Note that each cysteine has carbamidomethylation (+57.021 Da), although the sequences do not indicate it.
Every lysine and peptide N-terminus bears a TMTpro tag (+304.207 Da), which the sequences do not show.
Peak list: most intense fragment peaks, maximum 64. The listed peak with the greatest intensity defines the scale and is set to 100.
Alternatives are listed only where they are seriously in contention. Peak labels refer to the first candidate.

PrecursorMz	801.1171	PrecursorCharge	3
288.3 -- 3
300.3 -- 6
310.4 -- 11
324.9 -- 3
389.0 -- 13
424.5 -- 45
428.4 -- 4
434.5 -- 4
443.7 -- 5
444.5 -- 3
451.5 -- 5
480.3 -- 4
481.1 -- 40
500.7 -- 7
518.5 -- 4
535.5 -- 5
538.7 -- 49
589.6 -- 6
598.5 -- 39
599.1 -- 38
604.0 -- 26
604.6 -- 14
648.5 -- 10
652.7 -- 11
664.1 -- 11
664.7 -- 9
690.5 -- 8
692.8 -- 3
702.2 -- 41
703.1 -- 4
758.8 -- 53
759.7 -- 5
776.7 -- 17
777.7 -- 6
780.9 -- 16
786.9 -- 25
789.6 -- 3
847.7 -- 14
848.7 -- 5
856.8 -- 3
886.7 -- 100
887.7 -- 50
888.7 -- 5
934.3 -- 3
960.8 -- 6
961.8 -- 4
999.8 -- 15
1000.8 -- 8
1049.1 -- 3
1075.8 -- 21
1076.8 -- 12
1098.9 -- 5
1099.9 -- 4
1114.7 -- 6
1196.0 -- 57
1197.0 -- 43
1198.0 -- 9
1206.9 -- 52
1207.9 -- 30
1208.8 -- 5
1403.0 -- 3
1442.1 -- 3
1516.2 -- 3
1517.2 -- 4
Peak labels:
288.3,y2
389.0,b4^2
424.5,b5^2
434.5,b1
481.1,b6^2
500.7,y9^2
518.5,y4
535.5,b2
538.7,b7^2
589.6,y5
598.5,y11^2
604.0,b8^2
648.5,b3
652.7,b9^2
664.1,y12^2
690.5,y6
702.2,b10^2
758.8,b11^2
776.7,b4
777.7,b4 M+1
789.6,y7
847.7,b5
848.7,b5 M+1
856.8,b13^2
886.7,y8
887.7,y8 M+1
960.8,b6
961.8,b6 M+1
999.8,y9
1000.8,y9 M+1
1075.8,b7
1076.8,b7 M+1
1098.9,y10
1099.9,y10 M+1
1196.0,y11
1197.0,y11 M+1
1206.9,b8
1207.9,b8 M+1
1403.0,b10
1442.1,y13
1516.2,b11
ID: ETLQALDMPVLPVTATEIR, secure, 99%
Theoretical neutral mass: 2400.3259 Da; Precursor error: +1.5 ppm; Share of listed intensity explained: 82%; Bond coverage: 16 of 18; Neutral mass: 2400.329 Da

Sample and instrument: Derived from Homo sapiens. Experimental condition: strain: Ramos; material: cells. The sample was digested using trypsin. The method of fragmentation was CID. Low-resolution MS/MS; allow 0.5 m/z on fragment masses.